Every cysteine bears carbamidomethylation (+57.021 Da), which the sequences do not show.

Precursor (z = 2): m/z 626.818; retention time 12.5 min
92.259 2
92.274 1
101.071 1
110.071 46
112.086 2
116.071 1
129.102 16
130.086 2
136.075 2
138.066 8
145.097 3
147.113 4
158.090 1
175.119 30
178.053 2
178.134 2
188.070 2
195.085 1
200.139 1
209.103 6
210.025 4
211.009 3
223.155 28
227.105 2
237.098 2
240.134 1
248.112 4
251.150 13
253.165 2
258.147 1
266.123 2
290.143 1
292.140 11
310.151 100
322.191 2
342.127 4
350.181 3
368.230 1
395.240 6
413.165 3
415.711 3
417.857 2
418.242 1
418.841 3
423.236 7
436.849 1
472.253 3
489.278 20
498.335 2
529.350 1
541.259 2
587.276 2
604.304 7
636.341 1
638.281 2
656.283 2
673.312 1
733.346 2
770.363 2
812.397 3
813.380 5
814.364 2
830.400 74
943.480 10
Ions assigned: y1+ = 175.12, y2+ = 290.14, y3+ = 418.24, y4+ = 489.28, y5+ = 604.30, y6+ = 733.35, y7+ = 830.40, y8+ = 943.48, b3+ = 310.15, b4+ = 423.24, y1-NH3+ = 158.09, y5-NH3+ = 587.28, y7-H2O+ = 812.40, y7-NH3+ = 813.38, b3-H2O+ = 292.14, a2+ = 145.10, a4+ = 395.24, int(AK) = 200.14, int(AH) = 209.10, int(HI-CO) = 223.16, int(PE) = 227.11, int(HI) = 251.15, int(PED) = 342.13, int(PEDA) = 413.17, int(PEDAK) = 541.26, H immonium = 110.07, R-NH3 immonium = 112.09
ID: TAHIPEDAKDR - confident
Modifications: none
Formula: C52H85N17O19
Theoretical neutral mass: 1251.6208 Da
Explained intensity: 80%
Bonds covered: 8 of 10
Protein match: Retinol-binding protein 3 (Rbp3, P49194)
Residues: 998-1008
Taxon: Mus musculus
Neutral mass: 1251.621 Da

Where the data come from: The sample originates from Mus musculus. Conditions of this sample: strain: C57BL/6J; material: retina; extract: global proteome (no glycan enrichment). The protease used was trypsin. The fragmentation method was HCD, and the measurements were made on LTQ Orbitrap Velos.